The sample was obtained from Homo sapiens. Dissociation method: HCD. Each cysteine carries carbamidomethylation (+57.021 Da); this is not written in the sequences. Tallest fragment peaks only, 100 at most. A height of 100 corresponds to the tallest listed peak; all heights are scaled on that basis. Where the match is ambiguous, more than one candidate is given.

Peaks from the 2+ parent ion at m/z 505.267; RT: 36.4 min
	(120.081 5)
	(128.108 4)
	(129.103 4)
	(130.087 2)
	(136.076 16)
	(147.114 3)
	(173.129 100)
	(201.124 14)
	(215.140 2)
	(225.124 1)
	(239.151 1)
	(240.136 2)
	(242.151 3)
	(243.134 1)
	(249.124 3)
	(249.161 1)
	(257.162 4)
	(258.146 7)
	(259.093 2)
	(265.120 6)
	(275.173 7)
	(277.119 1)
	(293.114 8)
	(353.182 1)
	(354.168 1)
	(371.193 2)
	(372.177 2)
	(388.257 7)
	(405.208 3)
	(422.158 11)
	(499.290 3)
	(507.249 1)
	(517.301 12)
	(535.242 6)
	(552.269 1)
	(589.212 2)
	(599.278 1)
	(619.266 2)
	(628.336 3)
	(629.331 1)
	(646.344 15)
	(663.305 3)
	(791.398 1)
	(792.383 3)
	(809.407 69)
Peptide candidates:
1. SIYEELQK (near certain, 99%)
Elemental formula: C45H72N10O16; Theoretical neutral mass: 1008.5128 Da; Backbone bonds with an ion: 6 of 7; Taxon: Homo sapiens
Fragment annotation:
y1-H2O: 129.103
y1-NH3: 130.087
Y immonium: 136.076
y1: 147.114
a2: 173.129
b2: 201.124
internal-EL-CO: 215.140
internal-EL-H2O: 225.124
internal-LQ: 242.151
internal-EL: 243.134
y2-H2O: 257.162
y2-NH3: 258.146
internal-EE: 259.093
internal-YE-CO: 265.120
y2: 275.173
internal-YE: 293.114
internal-ELQ-H2O: 353.182
internal-EEL-H2O: 354.168
internal-ELQ: 371.193
internal-EEL: 372.177
y3: 388.257
y6^2+: 405.208
internal-YEE: 422.158
y4-H2O: 499.290
y4: 517.301
internal-IYEE: 535.242
y5-H2O: 628.336
y5: 646.344
y6-H2O: 791.398
y6-NH3: 792.383
y6: 809.407